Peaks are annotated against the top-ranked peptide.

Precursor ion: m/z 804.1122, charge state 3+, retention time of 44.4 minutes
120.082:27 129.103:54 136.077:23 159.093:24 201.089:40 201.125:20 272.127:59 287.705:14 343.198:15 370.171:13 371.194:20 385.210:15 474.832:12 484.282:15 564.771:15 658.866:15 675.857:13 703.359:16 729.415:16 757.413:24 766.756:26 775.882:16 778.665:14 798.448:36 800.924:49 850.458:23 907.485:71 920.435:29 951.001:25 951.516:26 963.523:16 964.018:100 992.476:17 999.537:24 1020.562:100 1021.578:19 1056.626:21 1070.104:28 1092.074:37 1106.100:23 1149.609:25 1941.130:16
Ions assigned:
- y13^2, 757.413
- y14^2, 800.924
- y15^2, 850.458
- y16^2, 907.485
- y17^2, 964.018
- y18^2, 1020.562
- y19^2, 1070.104
- b2, 201.089
- b3, 272.127
- b4, 371.194
- b5, 484.282
- a4, 343.198
- precursor-NH3^3, 798.448
- int SL, 201.125
- int LAEA, 385.210
Proposed peptide: AEAVLLNVSLAEAEEEIRQGLR (0.90)
Modified residues: none; Formula: C103H176N30O36; Calculated mass: 2409.2864 Da; Precursor mass error: +11.8 ppm; Share of listed intensity explained: 52%; Source protein: Pantothenate synthetase (panC, A0A8S0W6K1); Organism: Acididesulfobacillus acetoxydans; Measured neutral mass: 2409.315 Da

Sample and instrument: The biological material was derived from Acididesulfobacillus acetoxydans. Conditions of this sample: strain: DSM 29876; material: cells; medium: anoxic basal medium with glycerol and yeast extract; time: mid-exponential phase; treatment: nitrate as electron acceptor (20 mM nitrate). Protein cleavage by trypsin. Precursors were fragmented using HCD; instrument: Orbitrap Exploris 480.